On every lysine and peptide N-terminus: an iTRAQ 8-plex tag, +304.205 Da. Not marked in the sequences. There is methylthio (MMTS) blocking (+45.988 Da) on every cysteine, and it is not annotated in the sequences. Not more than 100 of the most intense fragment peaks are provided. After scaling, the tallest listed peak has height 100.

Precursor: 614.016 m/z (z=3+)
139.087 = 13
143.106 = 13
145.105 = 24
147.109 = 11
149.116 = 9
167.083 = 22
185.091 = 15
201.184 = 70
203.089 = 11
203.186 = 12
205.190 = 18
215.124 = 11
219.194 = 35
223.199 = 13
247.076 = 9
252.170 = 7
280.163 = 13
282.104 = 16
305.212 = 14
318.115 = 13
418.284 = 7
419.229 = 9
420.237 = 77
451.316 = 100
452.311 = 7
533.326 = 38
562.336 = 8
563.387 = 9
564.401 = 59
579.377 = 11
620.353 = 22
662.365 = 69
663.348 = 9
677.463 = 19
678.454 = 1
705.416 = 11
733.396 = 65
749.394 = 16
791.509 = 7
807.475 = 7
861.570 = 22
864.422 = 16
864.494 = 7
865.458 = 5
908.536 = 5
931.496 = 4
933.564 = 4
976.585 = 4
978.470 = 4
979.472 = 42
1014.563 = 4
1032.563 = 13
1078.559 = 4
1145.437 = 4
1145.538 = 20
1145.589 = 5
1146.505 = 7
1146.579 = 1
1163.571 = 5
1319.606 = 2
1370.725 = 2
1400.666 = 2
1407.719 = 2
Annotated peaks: 451.316 is y1, 564.401 is y2, 861.570 is y5, 976.585 is y6, 420.237 is b1, 533.326 is b2, 662.365 is b3, 733.396 is b4, 979.472 is b6, 1163.571 is b8, 1145.538 is b8-H2O, 167.083 is int PS-H2O, 185.091 is int PS, 247.076 is int MD, 305.212 is cleaved tag
Possible peptides:
1) DIEAMDPSILK, confident
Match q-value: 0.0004; From protein: Vesicle-fusing ATPase (NSF, P46459); Position in protein: 151-161; Taxon: Homo sapiens; Observed mass: 1839.026 Da

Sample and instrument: The sample was prepared from Homo sapiens. Sample conditions: strain: Calu-3; material: cells. The sample was digested using trypsin. Instrument for these spectra: TripleTOF 5600.